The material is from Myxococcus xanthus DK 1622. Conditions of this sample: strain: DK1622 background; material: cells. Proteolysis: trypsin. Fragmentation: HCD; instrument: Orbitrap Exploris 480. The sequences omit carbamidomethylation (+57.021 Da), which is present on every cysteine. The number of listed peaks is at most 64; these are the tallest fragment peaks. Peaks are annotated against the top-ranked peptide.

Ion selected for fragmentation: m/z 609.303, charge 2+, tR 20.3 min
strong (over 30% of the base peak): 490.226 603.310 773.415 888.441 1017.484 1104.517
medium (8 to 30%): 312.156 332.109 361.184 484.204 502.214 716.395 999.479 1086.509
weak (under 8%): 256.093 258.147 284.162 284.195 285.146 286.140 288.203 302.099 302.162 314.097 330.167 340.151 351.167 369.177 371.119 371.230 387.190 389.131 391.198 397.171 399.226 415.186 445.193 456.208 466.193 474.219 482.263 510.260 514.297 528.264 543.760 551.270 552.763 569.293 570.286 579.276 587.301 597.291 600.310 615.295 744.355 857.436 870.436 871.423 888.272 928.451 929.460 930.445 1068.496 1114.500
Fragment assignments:
* 361.184 = y3
* 490.226 = y4
* 603.310 = y5
* 302.162 = y5^2+
* 716.395 = y6
* 773.415 = y7
* 888.441 = y8
* 1017.484 = y9
* 1104.517 = y10
* 552.763 = y10^2+
* 330.167 = b3
* 445.193 = b4
* 502.214 = b5
* 615.295 = b6
* 870.436 = y8-H2O
* 871.423 = y8-NH3
* 999.479 = y9-H2O
* 1086.509 = y10-H2O
* 543.760 = y10-H2O^2+
* 312.156 = b3-H2O
* 484.204 = b5-H2O
* 597.291 = b6-H2O
* 474.219 = a5
* 587.301 = a6
* 284.195 = internal GLI
* 286.140 = internal DGL
* 302.099 = internal EDG
* 314.097 = internal SED-H2O
* 332.109 = internal SED
* 389.131 = internal SEDG
* 399.226 = internal DGLI
Match: ISEDGLIEDAR, probability 0.99
Molecular formula: C50H84N14O21
Calculated mass: 1216.5935 Da
Share of listed intensity explained: 86%
Cleavages seen: 8 of 10
Protein match: Iron-sulfur cluster assembly scaffold protein IscU (iscU, Q1D2G5)